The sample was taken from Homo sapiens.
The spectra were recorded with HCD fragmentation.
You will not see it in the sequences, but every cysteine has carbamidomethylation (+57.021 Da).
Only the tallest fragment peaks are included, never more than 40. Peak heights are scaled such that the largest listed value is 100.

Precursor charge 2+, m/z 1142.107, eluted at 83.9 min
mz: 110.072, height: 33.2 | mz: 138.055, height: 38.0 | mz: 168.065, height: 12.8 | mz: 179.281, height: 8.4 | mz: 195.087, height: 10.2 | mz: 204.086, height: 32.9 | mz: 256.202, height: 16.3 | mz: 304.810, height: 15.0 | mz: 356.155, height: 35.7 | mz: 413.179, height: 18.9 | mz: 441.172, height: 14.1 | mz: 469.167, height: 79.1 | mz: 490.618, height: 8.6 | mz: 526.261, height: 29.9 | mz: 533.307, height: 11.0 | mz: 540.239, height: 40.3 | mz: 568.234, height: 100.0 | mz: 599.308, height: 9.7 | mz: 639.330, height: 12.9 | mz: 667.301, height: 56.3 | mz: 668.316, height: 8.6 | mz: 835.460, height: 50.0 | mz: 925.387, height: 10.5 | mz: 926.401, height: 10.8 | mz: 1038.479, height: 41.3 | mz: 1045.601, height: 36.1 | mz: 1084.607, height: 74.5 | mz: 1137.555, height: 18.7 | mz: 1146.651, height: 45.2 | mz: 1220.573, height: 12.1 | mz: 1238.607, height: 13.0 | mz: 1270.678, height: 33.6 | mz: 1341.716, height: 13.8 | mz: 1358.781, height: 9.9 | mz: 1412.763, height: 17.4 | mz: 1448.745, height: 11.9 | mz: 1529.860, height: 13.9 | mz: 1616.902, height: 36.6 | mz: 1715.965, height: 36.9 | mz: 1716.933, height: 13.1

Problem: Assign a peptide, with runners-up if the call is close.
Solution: TDDHVVSGNLVTPLPVILGHEA
Estimated confidence: 99%
Lower-ranked matches: none

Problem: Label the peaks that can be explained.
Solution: immonium H at 110.072 | int(GH) at 195.087 | y3 at 356.155 | y4 at 413.179 | a4 at 441.172 | b4 at 469.167 | y5 at 526.261 | a5 at 540.239 | b5 at 568.234 | b6 at 667.301 | y8 at 835.460 | b9 at 925.387 | b10 at 1038.479 | y10 at 1045.601 | b11 at 1137.555 | y11 at 1146.651 | b12-H2O at 1220.573 | b12 at 1238.607 | y13 at 1358.781 | b14 at 1448.745 | y15 at 1529.860 | y16 at 1616.902 | y17 at 1715.965

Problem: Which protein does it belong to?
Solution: All-trans-retinol dehydrogenase [NAD(+)] ADH1B (ADH1B, P00325), residues 49 to 70.

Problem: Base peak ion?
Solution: Ion b5 is the peak at m/z 568.234: the first 5 residues (TDDHV), charge 1+.